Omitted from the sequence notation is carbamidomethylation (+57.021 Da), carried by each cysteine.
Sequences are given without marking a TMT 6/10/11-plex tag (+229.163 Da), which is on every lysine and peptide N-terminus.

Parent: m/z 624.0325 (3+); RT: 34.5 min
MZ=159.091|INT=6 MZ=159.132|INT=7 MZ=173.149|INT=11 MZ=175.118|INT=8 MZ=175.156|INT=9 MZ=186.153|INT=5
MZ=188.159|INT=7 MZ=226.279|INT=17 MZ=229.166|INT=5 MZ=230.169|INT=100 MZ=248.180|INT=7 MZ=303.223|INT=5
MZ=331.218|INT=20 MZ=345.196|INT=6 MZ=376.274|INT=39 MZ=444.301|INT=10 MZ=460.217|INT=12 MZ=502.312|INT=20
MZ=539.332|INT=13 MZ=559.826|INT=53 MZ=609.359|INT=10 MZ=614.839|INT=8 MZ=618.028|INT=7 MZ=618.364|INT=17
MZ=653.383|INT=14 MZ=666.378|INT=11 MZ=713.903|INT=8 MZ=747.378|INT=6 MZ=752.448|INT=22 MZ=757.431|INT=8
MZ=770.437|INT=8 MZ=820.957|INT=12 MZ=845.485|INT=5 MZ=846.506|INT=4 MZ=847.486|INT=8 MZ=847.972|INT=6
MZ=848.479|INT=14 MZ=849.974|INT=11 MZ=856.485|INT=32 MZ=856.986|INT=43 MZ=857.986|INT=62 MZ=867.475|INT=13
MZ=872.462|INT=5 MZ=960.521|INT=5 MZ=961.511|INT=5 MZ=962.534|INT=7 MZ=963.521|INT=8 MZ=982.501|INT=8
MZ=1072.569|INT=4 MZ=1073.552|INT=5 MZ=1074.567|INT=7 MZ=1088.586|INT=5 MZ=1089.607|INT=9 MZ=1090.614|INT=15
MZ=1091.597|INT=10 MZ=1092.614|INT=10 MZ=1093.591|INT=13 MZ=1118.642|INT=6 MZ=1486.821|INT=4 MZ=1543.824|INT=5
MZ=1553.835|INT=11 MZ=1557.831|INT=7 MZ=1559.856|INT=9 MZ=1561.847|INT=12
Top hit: TLSKDDVNYK
Probability correct: 99%
Monoisotopic mass: 1869.0816 Da | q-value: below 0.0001 | Source protein: Phosphatidylserine synthase 1 (PTDSS1, P48651) | Residues: 9-18 | Taxon: Homo sapiens | Precursor neutral mass: 1869.076 Da | Order taken from the database: S3-K4
Fragment assignments:
230.169  intact tag
303.223  a(1)
331.218  b(1)
376.274  y(1)
444.301  b(2)
502.312  b(5) 2+
539.332  y(2)
559.826  b(6) 2+
609.359  b(7) 2+
618.028  parent-H2O 3+
618.364  parent-NH3 3+
653.383  y(3)
666.378  b(8) 2+
713.903  y(8) 2+
752.448  y(4)
770.437  y(9) 2+
867.475  y(5)
982.501  y(6)
1118.642  b(6)

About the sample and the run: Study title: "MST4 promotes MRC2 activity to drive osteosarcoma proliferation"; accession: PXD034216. The sample material stems from Homo sapiens. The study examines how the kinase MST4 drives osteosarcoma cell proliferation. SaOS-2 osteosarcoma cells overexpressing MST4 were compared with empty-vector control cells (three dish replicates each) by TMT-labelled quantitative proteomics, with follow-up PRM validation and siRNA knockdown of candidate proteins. Sample details: strain: SaOS-2; material: osteosarcoma cells; tmt mix: MST4 overexpression and empty vector control, three replicates each. Peptides were generated by digestion with trypsin. The spectra come from Orbitrap Fusion, and fragmentation was by HCD.